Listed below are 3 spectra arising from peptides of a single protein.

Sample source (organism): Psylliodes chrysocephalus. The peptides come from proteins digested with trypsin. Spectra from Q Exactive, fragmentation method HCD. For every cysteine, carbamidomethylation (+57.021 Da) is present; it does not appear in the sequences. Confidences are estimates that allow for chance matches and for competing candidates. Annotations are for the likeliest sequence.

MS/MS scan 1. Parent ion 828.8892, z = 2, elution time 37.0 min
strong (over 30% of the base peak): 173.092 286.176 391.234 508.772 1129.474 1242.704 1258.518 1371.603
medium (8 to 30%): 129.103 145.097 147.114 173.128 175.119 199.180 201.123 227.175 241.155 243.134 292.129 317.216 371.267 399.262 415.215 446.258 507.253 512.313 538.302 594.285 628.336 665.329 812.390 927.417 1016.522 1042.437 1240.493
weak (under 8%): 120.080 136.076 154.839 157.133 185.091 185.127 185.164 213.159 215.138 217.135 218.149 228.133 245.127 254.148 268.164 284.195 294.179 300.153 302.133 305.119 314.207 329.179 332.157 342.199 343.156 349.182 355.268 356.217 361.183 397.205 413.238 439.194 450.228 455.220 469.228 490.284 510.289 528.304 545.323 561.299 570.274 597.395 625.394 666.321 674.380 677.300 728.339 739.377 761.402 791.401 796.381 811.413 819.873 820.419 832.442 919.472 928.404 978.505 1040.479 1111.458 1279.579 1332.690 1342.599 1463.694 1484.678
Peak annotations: 120.080 imm(F); 145.097 a2; 157.133 internal AL-CO; 173.092 b2; 175.119 y1; 185.127 internal AL; 199.180 internal LI-CO; 215.138 internal IE-CO; 227.175 internal LI; 243.134 internal IE; 245.127 y2-NH3; 268.164 b3-H2O; 286.176 b3; 332.157 y3-NH3; 349.182 y3; 356.217 internal LIE; 371.267 a4; 399.262 b4; 450.228 y4; 507.253 y5; 510.289 b5-H2O; 528.304 b5; 594.285 y6; 677.300 y13-H2O(2+); 812.390 y8; 927.417 y9; 1042.437 y10; 1111.458 y11-H2O; 1129.474 y11; 1258.518 y12; 1371.603 y13; 1484.678 y14
Candidates:
* TALIESDDFASGTSSR | 99%

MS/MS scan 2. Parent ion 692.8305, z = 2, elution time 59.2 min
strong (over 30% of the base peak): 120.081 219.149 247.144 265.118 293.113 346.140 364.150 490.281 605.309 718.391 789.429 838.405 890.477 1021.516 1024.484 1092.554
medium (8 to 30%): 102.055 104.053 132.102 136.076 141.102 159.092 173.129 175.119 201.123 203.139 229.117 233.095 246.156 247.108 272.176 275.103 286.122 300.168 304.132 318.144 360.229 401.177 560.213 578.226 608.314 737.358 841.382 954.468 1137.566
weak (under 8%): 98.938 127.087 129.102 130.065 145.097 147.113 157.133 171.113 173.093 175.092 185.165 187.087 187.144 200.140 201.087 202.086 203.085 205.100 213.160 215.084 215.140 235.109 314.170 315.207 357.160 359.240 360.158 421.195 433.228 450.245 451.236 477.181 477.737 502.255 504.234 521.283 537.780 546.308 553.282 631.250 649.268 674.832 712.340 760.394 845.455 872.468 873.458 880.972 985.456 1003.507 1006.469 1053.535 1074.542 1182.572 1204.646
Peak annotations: 102.055 a1; 104.053 imm(M); 136.076 imm(Y); 145.097 internal TA-CO; 173.093 internal TA; 175.092 internal AM-CO; 175.119 y1; 201.123 internal ID-CO; 203.085 internal AM; 205.100 internal MT-CO; 215.084 internal MT-H2O; 229.117 internal ID; 233.095 internal MT; 235.109 internal YA; 246.156 y2; 265.118 a2; 275.103 b2-H2O; 286.122 internal AMT-H2O; 293.113 b2; 304.132 internal AMT; 346.140 b3-H2O; 359.240 y3; 360.158 internal IDM; 364.150 b3; 477.181 b4-H2O; 490.281 y4; 502.255 y9-H2O(2+); 537.780 y10-H2O(2+); 578.226 b5-H2O; 605.309 y5; 649.268 b6-H2O; 718.391 y6; 789.429 y7; 872.468 y8-H2O; 873.458 y8-NH3; 890.477 y8; 1003.507 y9-H2O; 1021.516 y9; 1074.542 y10-H2O; 1092.554 y10
Candidates:
* EYAMTAIDMIAR | 99%
Further peaks fit a co-eluting peptide: FVIWTESAFQR, charge 2, m/z 692.36; its peaks: 247.144 b2; 360.229 b3; 450.245 y3; 521.283 y4; 546.308 b4; 608.314 y5; 737.358 y6; 838.405 y7; 1024.484 y8; 1137.566 y9

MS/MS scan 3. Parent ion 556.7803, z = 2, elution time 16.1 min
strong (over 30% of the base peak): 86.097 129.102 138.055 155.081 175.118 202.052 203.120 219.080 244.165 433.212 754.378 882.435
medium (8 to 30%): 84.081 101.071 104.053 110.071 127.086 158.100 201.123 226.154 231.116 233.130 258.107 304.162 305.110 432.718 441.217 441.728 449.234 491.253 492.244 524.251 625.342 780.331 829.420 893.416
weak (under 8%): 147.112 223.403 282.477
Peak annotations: 86.097 imm(L/I); 101.071 imm(Q); 104.053 imm(M); 110.071 imm(H); 175.118 y1; 203.120 a2; 231.116 b2; 258.107 internal QE; 304.162 y2; 432.718 y7-H2O(2+); 433.212 y7-NH3(2+); 441.217 y3; 441.728 y7(2+); 491.253 y8(2+); 625.342 y5; 754.378 y6; 882.435 y7
Candidates:
* MVQEALHER | 99%

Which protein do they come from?
Glycerol-3-phosphate dehydrogenase (PSYICH_LOCUS5953, A0A9P0CNW8).

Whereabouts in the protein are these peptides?
TALIESDDFASGTSSR (92-107), MVQEALHER (133-141), EYAMTAIDMIAR (540-551).

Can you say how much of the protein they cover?
A total of 37 of 727 residues (5%).